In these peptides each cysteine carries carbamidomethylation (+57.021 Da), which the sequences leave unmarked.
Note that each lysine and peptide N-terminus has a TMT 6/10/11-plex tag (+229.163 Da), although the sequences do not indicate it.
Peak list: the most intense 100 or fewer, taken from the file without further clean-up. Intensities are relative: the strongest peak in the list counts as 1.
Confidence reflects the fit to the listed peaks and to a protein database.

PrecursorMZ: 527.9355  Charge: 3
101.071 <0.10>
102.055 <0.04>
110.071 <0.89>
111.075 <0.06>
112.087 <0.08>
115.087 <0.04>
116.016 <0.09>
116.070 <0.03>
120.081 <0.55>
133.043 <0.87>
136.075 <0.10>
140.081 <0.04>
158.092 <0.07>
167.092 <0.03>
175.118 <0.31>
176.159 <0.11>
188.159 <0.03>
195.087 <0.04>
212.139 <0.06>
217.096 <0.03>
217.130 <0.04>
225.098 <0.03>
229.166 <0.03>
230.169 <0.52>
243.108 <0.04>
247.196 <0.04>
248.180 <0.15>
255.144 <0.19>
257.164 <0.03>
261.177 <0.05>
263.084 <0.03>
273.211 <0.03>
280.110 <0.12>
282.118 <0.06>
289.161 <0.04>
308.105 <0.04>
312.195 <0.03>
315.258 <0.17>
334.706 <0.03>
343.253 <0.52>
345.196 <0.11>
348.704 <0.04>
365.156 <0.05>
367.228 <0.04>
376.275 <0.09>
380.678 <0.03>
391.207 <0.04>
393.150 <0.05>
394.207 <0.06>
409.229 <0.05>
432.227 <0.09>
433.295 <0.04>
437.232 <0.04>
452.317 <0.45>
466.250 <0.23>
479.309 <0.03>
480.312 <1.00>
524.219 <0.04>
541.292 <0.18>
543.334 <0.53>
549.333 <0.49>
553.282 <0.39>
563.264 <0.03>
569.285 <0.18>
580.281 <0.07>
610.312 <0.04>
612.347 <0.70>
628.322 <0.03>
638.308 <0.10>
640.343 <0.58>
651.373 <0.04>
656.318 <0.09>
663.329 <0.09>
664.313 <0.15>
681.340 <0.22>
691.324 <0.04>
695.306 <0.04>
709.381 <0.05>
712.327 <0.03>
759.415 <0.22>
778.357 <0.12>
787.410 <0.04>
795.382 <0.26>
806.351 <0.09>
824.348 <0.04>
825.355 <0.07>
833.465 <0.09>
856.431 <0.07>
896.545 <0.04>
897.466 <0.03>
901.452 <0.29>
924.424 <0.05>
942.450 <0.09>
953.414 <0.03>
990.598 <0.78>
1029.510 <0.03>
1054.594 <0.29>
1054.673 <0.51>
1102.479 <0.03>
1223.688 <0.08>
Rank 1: IHCFNQSGHPR - near certain, 99%
Mods: only the fixed ones
From protein: UTP--glucose-1-phosphate uridylyltransferase (NEMVEDRAFT_v1g178554, A7RIW3)
Protein positions: 180-190
Taxon: Nematostella vectensis
Precursor neutral mass: 1580.785 Da
Explained peaks:
| m/z | ion |
|---|---|
| 480.312 | b2 |
| 110.071 | immonium H |
| 133.043 | immonium C(cam) |
| 612.347 | a3 |
| 640.343 | b3 |
| 120.081 | immonium F |
| 343.253 | b1 |
| 230.169 | intact tag |
| 452.317 | a2 |
| 553.282 | y5 |
| 175.118 | y1 |
| 901.452 | b5 |
| 795.382 | y7 |
| 466.250 | y4 |
| 759.415 | a4 |
| 681.340 | y6 |
| 255.144 | y2-NH3 |
| 315.258 | a1 |
| 664.313 | y6-NH3 |
| 280.110 | internal CF-CO |
| 778.357 | y7-NH3 |
| 101.071 | immonium Q |
| 663.329 | y6-H2O |
| 942.450 | y8 |
| 112.087 | immonium R-NH3 |
| 158.092 | y1-NH3 |
| 282.118 | internal SGH |
| 111.075 | immonium H iso1 |
| 394.207 | b4++ |
| 409.229 | y3 |
| 308.105 | internal CF |
| 787.410 | b4 |
| 195.087 | internal GH |
| 243.108 | internal NQ |
| 167.092 | internal GH-CO |
| 1102.479 | y9 |
| 1029.510 | b6 |

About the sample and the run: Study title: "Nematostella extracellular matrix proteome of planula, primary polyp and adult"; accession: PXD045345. Organism of origin: Nematostella vectensis. The sample: material: decellularized mesoglea (extracellular matrix). The peptides result from digestion with trypsin. Recorded on Q Exactive.